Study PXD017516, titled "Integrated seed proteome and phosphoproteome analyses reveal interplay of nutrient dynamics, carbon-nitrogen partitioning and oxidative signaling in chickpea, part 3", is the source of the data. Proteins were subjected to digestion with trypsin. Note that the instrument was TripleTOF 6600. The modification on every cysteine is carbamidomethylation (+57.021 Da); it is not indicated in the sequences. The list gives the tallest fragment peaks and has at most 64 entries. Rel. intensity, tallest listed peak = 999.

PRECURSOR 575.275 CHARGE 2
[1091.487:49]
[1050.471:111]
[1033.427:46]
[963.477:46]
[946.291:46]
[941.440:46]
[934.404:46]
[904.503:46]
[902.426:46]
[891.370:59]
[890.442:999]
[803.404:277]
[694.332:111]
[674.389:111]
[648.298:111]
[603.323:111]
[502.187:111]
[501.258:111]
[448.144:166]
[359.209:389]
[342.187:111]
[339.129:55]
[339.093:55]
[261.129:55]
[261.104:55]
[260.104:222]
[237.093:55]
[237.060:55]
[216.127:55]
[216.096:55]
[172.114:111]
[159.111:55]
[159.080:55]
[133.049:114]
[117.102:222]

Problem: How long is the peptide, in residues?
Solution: The peptide has 10 residues.

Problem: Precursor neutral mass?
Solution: Take the m/z, subtract 1.00728, multiply what remains by 2, and you get 1148.535 Da.

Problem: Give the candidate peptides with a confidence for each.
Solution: VCSEAMLPSR (very strong, 99%)

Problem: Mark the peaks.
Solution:
890.442 → y8
359.209 → y3
803.404 → y7
260.104 → b2
603.323 → y5
1050.471 → y9
1033.427 → y9-NH3

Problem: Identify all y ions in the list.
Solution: y3, y5, y7, y8 and y9.